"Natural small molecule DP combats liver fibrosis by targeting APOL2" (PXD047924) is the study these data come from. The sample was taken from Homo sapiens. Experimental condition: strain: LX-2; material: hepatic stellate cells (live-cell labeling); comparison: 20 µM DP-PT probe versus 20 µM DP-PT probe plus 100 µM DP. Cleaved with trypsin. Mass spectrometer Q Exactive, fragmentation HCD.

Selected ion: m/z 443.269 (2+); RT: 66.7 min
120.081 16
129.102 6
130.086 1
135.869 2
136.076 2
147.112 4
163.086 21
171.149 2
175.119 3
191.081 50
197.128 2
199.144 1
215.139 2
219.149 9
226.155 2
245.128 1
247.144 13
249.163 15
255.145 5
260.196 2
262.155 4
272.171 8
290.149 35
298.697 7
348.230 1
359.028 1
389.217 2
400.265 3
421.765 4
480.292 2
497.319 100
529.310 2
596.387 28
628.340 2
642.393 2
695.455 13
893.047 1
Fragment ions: 497.319 (y4), 191.081 (b1), 290.149 (b2), 596.387 (y5), 163.086 (a1), 120.081 (immonium F), 249.163 (y4(2+)), 695.455 (y6), 272.171 (y2), 298.697 (y5(2+)), 255.145 (y2-17), 262.155 (a2), 175.119 (y1), 400.265 (y3), 480.292 (y4-17), 226.155 (internal PK), 171.149 (internal VV-28), 197.128 (internal VP), 389.217 (b3), 199.144 (internal VV), 348.230 (y6(2+))
Interpretation: (+43.01)-FVVPKPR
Posterior probability: 90%
Lower-ranked matches: none
Modified residues: carbamylation on the N-terminus
Monoisotopic mass: 884.5232 Da
Share of listed intensity explained: 86%
Cleavages seen: 6 of 6
Protein: Solute carrier family 25 member 3 (SLC25A3, Q00325)
Residues the ladder does not order: none